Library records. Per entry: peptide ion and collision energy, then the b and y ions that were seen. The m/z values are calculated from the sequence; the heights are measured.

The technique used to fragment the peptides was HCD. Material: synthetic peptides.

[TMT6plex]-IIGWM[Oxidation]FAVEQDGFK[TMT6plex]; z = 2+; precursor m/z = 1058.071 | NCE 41
343.2543, 100 "b1"
376.2757, 38 "y1"
456.3383, 39 "b2"
513.3598, 48 "b3"
523.3442, 10 "y2"
580.3656, 76 "y3"
695.3926, 12 "y4"
699.4391, 24 "b4"
823.4511, 9 "y5"
846.4745, 3 "b5"
952.4937, 10 "y6"
993.5429, 1 "b6"
1051.5621, 5 "y7"
1064.5801, 1 "b7"
1122.5992, 5 "y8"
1269.6677, 3 "y9"

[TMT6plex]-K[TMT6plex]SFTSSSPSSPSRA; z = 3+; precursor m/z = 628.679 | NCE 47
215.6241, 3 "y4²⁺"
246.1561, 24 "y2"
294.2177, 44 "b1²⁺"
333.1881, 10 "y3"
337.7337, 74 "b2²⁺"
351.1825, 5 "y7²⁺"
411.2679, 82 "b3²⁺"
430.2408, 71 "y4"
461.7917, 82 "b4²⁺"
505.3078, 100 "b5²⁺"
517.2729, 42 "y5"
548.8238, 87 "b6²⁺"
587.4281, 35 "b1"
592.3398, 92 "b7²⁺"
604.3049, 63 "y6"
674.4601, 15 "b2"
701.3577, 84 "y7"
788.3897, 21 "y8"
821.5286, 10 "b3"
875.4218, 23 "y9"
922.5762, 6 "b4"
962.4537, 24 "y10"
1063.5015, 13 "y11"
1096.6403, 10 "b6"
1183.6724, 6 "b7"
1210.5698, 6 "y12"
1297.6019, 15 "y13"

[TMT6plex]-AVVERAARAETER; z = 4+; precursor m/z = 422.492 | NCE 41
175.1190, 81 "y1"
301.2073, 88 "b1"
304.1616, 11 "y2"
353.8600, 5 "y9³⁺"
361.5592, 4 "b8³⁺"
392.7476, 12 "b5²⁺"
400.2757, 100 "b2"
405.2092, 33 "y3"
416.7172, 5 "y7²⁺"
428.2661, 7 "b6²⁺"
452.2358, 20 "y8²⁺"
461.9351, 2 "b11³⁺"
463.7847, 8 "b7²⁺"
499.3441, 25 "b3"
504.9492, 4 "b12³⁺"
530.2863, 2 "y9²⁺"
534.2518, 11 "y4"
605.2889, 19 "y5"
628.3867, 8 "b4"

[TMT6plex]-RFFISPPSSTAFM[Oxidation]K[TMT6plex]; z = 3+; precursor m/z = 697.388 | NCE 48
193.6393, 49 "b1²⁺"
267.1735, 31 "b2²⁺"
340.7077, 49 "b3²⁺"
376.2757, 100 "y1"
386.2713, 50 "b1"
397.2498, 15 "b4²⁺"
440.7657, 27 "b5²⁺"
489.2921, 28 "b6²⁺"
523.3112, 11 "y2"
533.3397, 18 "b2"
537.8185, 11 "b7²⁺"
581.3345, 9 "b8²⁺"
624.8505, 2 "b9²⁺"
670.3796, 5 "y3"
675.3744, 2 "b10²⁺"
680.4081, 32 "b3"
741.4167, 2 "y4"
793.4922, 12 "b4"
880.5242, 15 "b5"

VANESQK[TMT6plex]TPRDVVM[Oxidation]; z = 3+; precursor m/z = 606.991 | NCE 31
166.0532, 100 "y1"
171.1128, 27 "b2"
265.1216, 13 "y2"
285.1557, 14 "b3"
595.8419, 16 "y8²⁺"
659.8712, 21 "y9²⁺"
703.3871, 50 "y10²⁺"
728.3913, 64 "b11²⁺"
732.3709, 26 "y6"
767.9084, 26 "y11²⁺"
777.9255, 87 "b12²⁺"
824.9299, 76 "y12²⁺"
827.4597, 76 "b13²⁺"
833.4186, 17 "y7"
860.4485, 49 "y13²⁺"

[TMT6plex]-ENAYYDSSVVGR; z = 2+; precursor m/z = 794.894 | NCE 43
175.1190, 52 "y1"
232.1404, 18 "y2"
359.2128, 40 "b1"
430.2773, 11 "y4"
473.2557, 49 "b2"
517.3093, 12 "y5"
544.2928, 58 "b3"
604.3413, 100 "y6"
707.3562, 63 "b4"
719.3682, 5 "y7"
870.4195, 15 "b5"
882.4316, 8 "y8"
985.4465, 37 "b6"
1045.4949, 8 "y9"
1072.4785, 7 "b7"
1116.5320, 7 "y10"
1159.5105, 11 "b8"
1230.5750, 10 "y11"

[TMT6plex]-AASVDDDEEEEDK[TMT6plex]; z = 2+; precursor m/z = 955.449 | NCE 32
301.2073, 36 "b1"
372.2444, 31 "b2"
376.2757, 100 "y1"
459.2765, 27 "b3"
491.3027, 22 "y2"
558.3448, 19 "b4"
620.3453, 17 "y3"
673.3718, 52 "b5"
749.3879, 18 "y4"
788.3987, 45 "b6"
878.4305, 14 "y5"
903.4257, 44 "b7"
1007.4730, 36 "y6"
1032.4683, 14 "b8"
1122.5000, 31 "y7"
1161.5109, 15 "b9"
1237.5270, 35 "y8"
1290.5535, 14 "b10"
1352.5538, 21 "y9"
1419.5961, 11 "b11"
1451.6223, 10 "y10"
1534.6230, 42 "b12"
1538.6543, 17 "y11"
1609.6914, 15 "y12"

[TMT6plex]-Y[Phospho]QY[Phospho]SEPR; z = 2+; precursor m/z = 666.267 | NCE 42
175.1190, 31 "y1"
272.1717, 100 "y2"
401.2143, 3 "y3"
473.1999, 15 "b1"
488.2463, 2 "y4"
601.2584, 14 "b2"
731.2760, 2 "y5"
844.2881, 7 "b3"
931.3201, 3 "b4"
1060.3627, 7 "b5"

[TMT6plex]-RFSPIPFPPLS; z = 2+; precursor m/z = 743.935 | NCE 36
219.1339, 3 "y2"
316.1867, 23 "y3"
386.2713, 4 "b1"
413.2395, 100 "y4"
415.7579, 19 "b5²⁺"
464.2843, 30 "b6²⁺"
533.3397, 1 "b2"
537.8185, 37 "b7²⁺"
560.3079, 2 "y5"
586.3449, 26 "b8²⁺"
620.3718, 3 "b3"
634.8713, 6 "b9²⁺"
657.3607, 2 "y6"
691.4133, 5 "b10²⁺"
717.4245, 2 "b4"
830.5086, 38 "b5"
927.5613, 7 "b6"
1074.6298, 63 "b7"